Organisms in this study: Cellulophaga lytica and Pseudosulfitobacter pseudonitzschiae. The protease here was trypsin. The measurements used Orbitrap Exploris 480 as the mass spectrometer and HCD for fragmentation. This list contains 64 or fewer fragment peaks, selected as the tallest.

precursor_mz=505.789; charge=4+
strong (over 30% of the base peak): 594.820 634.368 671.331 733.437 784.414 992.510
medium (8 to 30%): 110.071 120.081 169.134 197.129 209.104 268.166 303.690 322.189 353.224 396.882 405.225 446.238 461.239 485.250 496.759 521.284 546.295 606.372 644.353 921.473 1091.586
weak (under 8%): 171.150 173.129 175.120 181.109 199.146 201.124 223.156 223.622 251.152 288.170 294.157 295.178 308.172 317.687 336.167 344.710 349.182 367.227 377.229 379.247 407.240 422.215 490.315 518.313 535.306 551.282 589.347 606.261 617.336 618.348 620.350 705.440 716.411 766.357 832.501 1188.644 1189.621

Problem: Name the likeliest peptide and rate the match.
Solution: VGHINLVVPVAHIWYFR 99%

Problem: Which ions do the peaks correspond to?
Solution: 175.120: y1 | 322.189: y2 | 485.250: y3 | 671.331: y4 | 336.167: y4^2 | 784.414: y5 | 921.473: y6 | 461.239: y6^2 | 992.510: y7 | 496.759: y7^2 | 1091.586: y8 | 546.295: y8^2 | 1188.644: y9 | 594.820: y9^2 | 396.882: y9^3 | 644.353: y10^2 | 294.157: b3 | 407.240: b4 | 521.284: b5 | 634.368: b6 | 317.687: b6^2 | 733.437: b7 | 832.501: b8 | 617.336: b6-NH3 | 716.411: b7-NH3 | 379.247: a4 | 606.372: a6 | 705.440: a7 | 169.134: internal VP-CO | 171.150: internal VV-CO | 181.109: internal AH-CO | 197.129: internal VP | 199.146: internal VV | 209.104: internal AH | 223.156: internal HI-CO | 251.152: internal HI | 268.166: internal PVA | 308.172: internal GHI | 405.225: internal PVAH | 422.215: internal GHIN | 518.313: internal PVAHI | 110.071: immonium H | 120.081: immonium F

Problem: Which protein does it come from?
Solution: DNA-directed RNA polymerase subunit beta' (rpoC, F0RA29, Cellulophaga lytica), residues 98 to 114.

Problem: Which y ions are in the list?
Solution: y1, y2, y3, y4, y5, y6, y7, y8, y9 and y10.

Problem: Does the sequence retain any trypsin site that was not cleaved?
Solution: None were missed.

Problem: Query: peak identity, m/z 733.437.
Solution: For m/z 733.437, the assignment is b7: the first 7 residues (VGHINLV), charge 1+.